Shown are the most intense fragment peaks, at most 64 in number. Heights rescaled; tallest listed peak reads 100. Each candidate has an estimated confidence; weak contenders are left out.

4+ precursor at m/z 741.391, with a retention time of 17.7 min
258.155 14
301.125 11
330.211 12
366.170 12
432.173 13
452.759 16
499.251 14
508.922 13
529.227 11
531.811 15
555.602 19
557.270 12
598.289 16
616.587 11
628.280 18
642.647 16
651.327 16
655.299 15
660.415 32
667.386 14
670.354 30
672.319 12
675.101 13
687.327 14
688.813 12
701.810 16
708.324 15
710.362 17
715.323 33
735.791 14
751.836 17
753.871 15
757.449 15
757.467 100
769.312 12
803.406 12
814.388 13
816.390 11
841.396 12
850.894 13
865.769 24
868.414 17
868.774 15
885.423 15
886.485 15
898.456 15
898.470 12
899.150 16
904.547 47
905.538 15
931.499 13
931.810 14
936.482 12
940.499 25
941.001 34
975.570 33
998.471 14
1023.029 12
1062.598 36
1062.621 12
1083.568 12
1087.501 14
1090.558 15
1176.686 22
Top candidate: [+57.0215]-LVVWDIHYPSSTSSSAISAFPFIKPR
Match probability: 30%
Runners-up: another sequence or form, probability 70%
Peak identities:
660.415: y5
757.467: y6
904.547: y7
975.570: y8
1062.621: y9
531.811: y9++
667.386: y12++
940.499: y18++
1090.558: y20++
803.406: y22+++
898.456: y24+++
931.499: y25+++
670.354: b5
1083.568: b8
885.423: b16-H2O++
941.001: y18++ isotope

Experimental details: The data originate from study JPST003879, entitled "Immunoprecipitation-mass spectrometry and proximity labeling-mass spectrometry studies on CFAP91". Sample organism: Mus musculus. Anti-FLAG immunoprecipitation of testis lysates, or biotin proximity labelling (250 µM biotin, 16 h) of cauda epididymal sperm followed by streptavidin pull-down; nanoLC C18 reversed-phase coupled to a timsTOF Pro, Mascot/SwissProt search, Scaffold quantification. Recorded for this sample: method: nanoLC-MS/MS, timsTOF Pro. The digesting enzyme was trypsin.